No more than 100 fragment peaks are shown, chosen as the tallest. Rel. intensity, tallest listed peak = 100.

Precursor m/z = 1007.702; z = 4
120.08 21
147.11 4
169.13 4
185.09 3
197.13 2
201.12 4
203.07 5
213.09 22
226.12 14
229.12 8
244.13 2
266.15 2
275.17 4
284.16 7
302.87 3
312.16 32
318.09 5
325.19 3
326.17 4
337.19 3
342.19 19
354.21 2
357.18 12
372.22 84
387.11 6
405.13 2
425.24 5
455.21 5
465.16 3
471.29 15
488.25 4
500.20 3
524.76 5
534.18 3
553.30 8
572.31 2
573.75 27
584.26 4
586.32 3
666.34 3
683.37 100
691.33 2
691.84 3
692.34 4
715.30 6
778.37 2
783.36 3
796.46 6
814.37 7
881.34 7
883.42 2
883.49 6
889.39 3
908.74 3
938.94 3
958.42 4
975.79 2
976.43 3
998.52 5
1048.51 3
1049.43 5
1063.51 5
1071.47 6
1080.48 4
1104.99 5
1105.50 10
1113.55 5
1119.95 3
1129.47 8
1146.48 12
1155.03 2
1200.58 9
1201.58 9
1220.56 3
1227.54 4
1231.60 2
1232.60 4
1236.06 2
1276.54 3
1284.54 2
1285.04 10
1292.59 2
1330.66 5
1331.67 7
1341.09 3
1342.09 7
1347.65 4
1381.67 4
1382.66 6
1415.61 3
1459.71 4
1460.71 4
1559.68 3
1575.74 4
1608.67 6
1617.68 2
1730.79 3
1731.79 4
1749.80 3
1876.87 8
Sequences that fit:
#1 VEQPVPDHSELVEDSS[Phospho]PDSEPVDLFSDDSIPDVPQK: moderate
#2 VEQPVPDHSELVEDSSPDS[Phospho]EPVDLFSDDSIPDVPQK: very low
#3 VEQPVPDHSELVEDS[Phospho]SPDSEPVDLFSDDSIPDVPQK: very low
Source protein: Reticulon-4 (RTN4, Q9NQC3); Organism: Homo sapiens
Fragment assignments for the leading candidate:
147.11,y(1)+
275.17,y(2)+
372.22,y(3)+
471.29,y(4)+
586.32,y(5)+
683.37,y(6)+
342.19,y(6)++
796.46,y(7)+
883.49,y(8)+
998.52,y(9)+
1113.55,y(10)+
1200.58,y(11)+
1347.65,y(12)+
1575.74,y(14)+
1227.54,y(22)++
1285.04,y(23)++
229.12,b(2)+
357.18,b(3)+
553.30,b(5)+
1231.60,b(11)+
1330.66,b(12)+
1459.71,b(13)+
1284.54,b(23)++
1341.09,b(24)++
354.21,y(3)-H2O+
1236.06,y(23)-H3PO4++
1276.54,y(23)-NH3++
1730.79,b(16)-H3PO4+
1119.95,b(20)-H2O++
201.12,a(2)+
169.13,int PV-CO
185.09,int PD-CO
197.13,int PV
203.07,int DS
213.09,int PD
226.12,int QP
312.16,int VPD
318.09,int SDD
325.19,int QPV
326.17,int EPV
405.13,int SDDS
425.24,int PVDL
465.16,int FSDD
572.31,int PVDLF
120.08,immonium F
1201.58,y(11)+ M+1
1331.67,b(12)+ M+1
1460.71,b(13)+ M+1
1731.79,b(16)-H3PO4+ M+1

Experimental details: Organism: Homo sapiens. Recorded for this sample: material: brain tissue, entorhinal cortex; clinical group: Alzheimer's disease (Braak stage III-IV); extract: Fe(III)-IMAC phosphopeptide enrichment. Cleaved with trypsin. Mass spectrometer Q Exactive HF, fragmentation HCD.